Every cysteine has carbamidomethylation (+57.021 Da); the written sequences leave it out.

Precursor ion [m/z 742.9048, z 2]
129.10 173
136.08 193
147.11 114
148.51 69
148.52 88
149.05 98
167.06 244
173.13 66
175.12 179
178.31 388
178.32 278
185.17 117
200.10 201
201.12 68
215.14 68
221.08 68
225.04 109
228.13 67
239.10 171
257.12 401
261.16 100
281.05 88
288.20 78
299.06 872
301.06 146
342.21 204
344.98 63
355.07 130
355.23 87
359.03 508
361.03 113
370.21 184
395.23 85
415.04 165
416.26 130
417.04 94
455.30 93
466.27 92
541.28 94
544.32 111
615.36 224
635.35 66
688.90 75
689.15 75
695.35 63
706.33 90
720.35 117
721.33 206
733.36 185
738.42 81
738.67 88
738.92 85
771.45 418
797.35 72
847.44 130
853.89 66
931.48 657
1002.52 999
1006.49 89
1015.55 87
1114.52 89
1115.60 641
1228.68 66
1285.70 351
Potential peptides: {"AQGLLACGVAQGALR": 0.99}
PTMs: only the fixed ones; Bonds covered: 11 of 14; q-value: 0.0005; Termini: one end was not made by the enzyme; Order not fixed by the main ion series: A1-Q2, G8-V9, G12-A13
Assigned peaks:
129.10 173 ?
136.08 193 ?
147.11 114 ?
148.51 69 ?
148.52 88 ?
149.05 98 ?
167.06 244 ?
173.13 66 ?
175.12 179 y1
178.31 388 ?
178.32 278 ?
185.17 117 ?
200.10 201 b2
201.12 68 ?
215.14 68 ?
221.08 68 ?
225.04 109 ?
228.13 67 int(GVA)
239.10 171 ?
257.12 401 b3
261.16 100 ?
281.05 88 ?
288.20 78 y2
299.06 872 ?
301.06 146 ?
342.21 204 y3-NH3
344.98 63 ?
355.07 130 ?
355.23 87 int(GLLA)
359.03 508 ?
361.03 113 ?
370.21 184 b4
395.23 85 ?
415.04 165 ?
416.26 130 y4
417.04 94 ?
455.30 93 ?
466.27 92 b5-NH3
541.28 94 ?
544.32 111 y5
615.36 224 y6
635.35 66 ?
688.90 75 ?
689.15 75 ?
695.35 63 ?
706.33 90 ?
720.35 117 ?
721.33 206 ?
733.36 185 ?
738.42 81 ?
738.67 88 ?
738.92 85 ?
771.45 418 y8
797.35 72 ?
847.44 130 ?
853.89 66 ?
931.48 657 y9
1002.52 999 y10
1006.49 89 ?
1015.55 87 ?
1114.52 89 ?
1115.60 641 y11
1228.68 66 y12
1285.70 351 y13

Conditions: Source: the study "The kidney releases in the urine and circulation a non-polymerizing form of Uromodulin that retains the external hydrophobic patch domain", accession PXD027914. The sample originates from Homo sapiens. Sample details: method: Orbitrap Fusion Lumos, trypsin digest, EThcD. Peptides were produced with trypsin as the protease. Fragmentation type: HCD.